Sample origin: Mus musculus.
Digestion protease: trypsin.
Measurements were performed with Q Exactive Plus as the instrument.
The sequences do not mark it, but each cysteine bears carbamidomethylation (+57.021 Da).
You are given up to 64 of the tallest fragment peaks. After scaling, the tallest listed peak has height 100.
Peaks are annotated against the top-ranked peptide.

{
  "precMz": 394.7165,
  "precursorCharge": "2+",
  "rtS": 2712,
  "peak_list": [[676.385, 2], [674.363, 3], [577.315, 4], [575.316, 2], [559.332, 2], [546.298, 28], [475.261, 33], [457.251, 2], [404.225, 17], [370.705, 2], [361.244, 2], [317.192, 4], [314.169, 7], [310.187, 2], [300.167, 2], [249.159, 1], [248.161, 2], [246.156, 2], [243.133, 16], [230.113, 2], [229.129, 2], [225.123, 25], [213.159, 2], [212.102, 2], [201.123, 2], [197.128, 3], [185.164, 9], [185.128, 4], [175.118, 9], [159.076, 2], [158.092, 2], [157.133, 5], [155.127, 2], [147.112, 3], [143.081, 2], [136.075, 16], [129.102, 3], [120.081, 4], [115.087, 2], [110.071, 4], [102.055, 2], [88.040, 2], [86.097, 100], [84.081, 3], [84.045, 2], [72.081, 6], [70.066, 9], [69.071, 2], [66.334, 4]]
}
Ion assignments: 84.045 (E-H2O immonium) | 86.097 (L/I immonium) | 102.055 (a1) | 115.087 (AA-CO internal) | 143.081 (AA internal) | 157.133 (LA-CO internal) | 158.092 (y1-NH3) | 159.076 (AS internal) | 175.118 (y1) | 185.128 (LA internal) | 212.102 (ASA-H2O internal) | 225.123 (b2-H2O) | 229.129 (y2-NH3) | 230.113 (ASA internal) | 243.133 (b2) | 246.156 (y2) | 300.167 (y3-NH3) | 314.169 (b3) | 317.192 (y3) | 457.251 (y5-H2O) | 475.261 (y5) | 546.298 (y6)
Candidate: ELASAAAR - 95%
Modified residues: none
Elemental formula: C32H57N11O12
Precursor mass error: -0.5 ppm
Species: Mus musculus
Measured neutral mass: 787.418 Da